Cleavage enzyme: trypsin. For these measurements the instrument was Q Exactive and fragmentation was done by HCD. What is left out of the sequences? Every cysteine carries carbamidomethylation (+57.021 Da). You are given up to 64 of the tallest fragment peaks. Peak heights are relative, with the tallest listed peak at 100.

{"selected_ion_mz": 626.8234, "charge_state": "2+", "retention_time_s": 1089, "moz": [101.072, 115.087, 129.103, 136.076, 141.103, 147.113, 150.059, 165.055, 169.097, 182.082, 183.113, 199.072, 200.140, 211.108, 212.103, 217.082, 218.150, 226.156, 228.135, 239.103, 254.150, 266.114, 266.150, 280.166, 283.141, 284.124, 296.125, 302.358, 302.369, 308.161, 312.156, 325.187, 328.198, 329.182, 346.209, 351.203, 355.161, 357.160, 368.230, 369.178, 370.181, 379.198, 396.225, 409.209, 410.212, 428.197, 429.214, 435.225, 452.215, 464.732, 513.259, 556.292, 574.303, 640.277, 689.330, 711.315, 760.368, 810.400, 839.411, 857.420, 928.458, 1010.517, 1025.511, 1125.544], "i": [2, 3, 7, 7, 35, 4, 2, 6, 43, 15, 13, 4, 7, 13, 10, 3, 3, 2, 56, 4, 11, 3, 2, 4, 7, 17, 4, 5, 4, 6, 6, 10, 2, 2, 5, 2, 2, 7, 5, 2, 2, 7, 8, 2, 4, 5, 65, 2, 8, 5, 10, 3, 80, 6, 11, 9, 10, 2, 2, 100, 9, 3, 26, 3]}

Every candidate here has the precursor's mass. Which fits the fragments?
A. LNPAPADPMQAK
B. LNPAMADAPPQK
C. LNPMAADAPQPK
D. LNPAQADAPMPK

Answer A: LNPAPADPMQAK.

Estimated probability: 0.99
Peak identities:
m/z 101.072: imm. Q
m/z 129.103: y1-H2O
m/z 141.103: int PA-CO
m/z 147.113: y1
m/z 169.097: int PA
m/z 200.140: a2
m/z 211.108: b2-NH3
m/z 212.103: int NP
m/z 218.150: y2
m/z 228.135: b2
m/z 266.150: int PAP
m/z 283.141: int NPA
m/z 284.124: int PAD
m/z 308.161: b3-NH3
m/z 325.187: b3
m/z 328.198: y3-H2O
m/z 329.182: y3-NH3
m/z 346.209: y3
m/z 355.161: int APAD
m/z 357.160: int PMQ
m/z 368.230: a4
m/z 379.198: b4-NH3
m/z 396.225: b4
m/z 428.197: int PMQA
m/z 429.214: y8++
m/z 452.215: int PAPAD
m/z 464.732: y9++
m/z 513.259: y10++
m/z 574.303: y5
m/z 640.277: int PADPMQ
m/z 689.330: y6
m/z 760.368: y7
m/z 839.411: y8-H2O
m/z 857.420: y8
m/z 928.458: y9
m/z 1025.511: y10